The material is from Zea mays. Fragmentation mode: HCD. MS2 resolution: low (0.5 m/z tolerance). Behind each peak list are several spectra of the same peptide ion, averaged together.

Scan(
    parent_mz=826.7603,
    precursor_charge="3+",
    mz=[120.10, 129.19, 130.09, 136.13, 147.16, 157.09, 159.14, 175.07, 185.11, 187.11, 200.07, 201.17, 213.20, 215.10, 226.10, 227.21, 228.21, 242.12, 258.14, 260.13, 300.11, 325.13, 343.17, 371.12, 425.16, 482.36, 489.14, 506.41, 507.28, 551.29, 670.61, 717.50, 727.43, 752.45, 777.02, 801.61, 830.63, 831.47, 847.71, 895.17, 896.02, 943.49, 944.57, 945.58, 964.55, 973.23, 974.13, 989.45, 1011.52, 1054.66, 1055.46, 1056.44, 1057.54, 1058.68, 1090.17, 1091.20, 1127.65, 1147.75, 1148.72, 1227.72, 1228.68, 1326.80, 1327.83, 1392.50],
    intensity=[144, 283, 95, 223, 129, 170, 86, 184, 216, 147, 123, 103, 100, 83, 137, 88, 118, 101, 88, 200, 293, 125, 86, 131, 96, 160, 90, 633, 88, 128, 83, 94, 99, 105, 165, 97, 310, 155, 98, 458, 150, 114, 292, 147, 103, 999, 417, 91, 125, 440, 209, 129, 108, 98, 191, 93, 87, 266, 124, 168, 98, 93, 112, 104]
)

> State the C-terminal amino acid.
Arginine (R)

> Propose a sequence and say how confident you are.
LADAYGVEGVYTLDFPERPPLR - very high

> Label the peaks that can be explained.
973.23	y17++
506.41	y8++
895.17	y15++
1054.66	y18++
830.63	y14++
300.11	b3
944.57	y16++
1147.75	y20++
136.13	imm Y
185.11	b2
1090.17	y19++
175.07	y1
157.09	a2 or y1-H2O
482.36	y4
120.10	imm F
371.12	b4
1011.52	y8
752.45	y12++
343.17	a4

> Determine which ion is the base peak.
m/z 973.23 = y17++; the last 17 residues (GVEGVYTLDFPERPPLR), charge 2+.

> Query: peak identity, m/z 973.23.
m/z 973.23 is assigned as y17++, that is, the last 17 residues (GVEGVYTLDFPERPPLR), charge 2+.

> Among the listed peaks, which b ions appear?
b2, b3 and b4.

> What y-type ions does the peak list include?
y1, y4, y8, y12, y14, y15, y16, y17, y18, y19 and y20.